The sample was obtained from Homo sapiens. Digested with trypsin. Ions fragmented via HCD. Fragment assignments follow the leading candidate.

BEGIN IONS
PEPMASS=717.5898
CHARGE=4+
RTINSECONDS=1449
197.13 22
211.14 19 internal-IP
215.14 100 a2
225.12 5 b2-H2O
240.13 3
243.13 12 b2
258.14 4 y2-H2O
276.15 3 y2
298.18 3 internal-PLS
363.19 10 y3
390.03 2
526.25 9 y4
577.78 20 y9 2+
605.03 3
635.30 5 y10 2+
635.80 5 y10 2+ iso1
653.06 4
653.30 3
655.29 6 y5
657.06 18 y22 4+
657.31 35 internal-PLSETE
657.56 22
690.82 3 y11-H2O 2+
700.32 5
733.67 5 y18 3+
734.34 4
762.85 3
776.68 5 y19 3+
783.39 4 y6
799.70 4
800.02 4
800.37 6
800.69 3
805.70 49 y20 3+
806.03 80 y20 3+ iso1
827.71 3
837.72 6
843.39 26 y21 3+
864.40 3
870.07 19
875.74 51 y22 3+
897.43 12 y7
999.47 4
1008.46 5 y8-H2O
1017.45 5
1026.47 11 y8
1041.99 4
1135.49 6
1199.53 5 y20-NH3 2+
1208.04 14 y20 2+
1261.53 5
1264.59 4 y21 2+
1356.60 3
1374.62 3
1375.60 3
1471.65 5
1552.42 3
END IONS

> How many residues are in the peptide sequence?
It contains 24 residues.

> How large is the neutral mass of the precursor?
The expression (m/z − 1.00728) × 4 evaluates to 2866.330 Da.

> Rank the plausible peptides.
EIPLSETERGEVEEDKENKEYSEK, probability 99%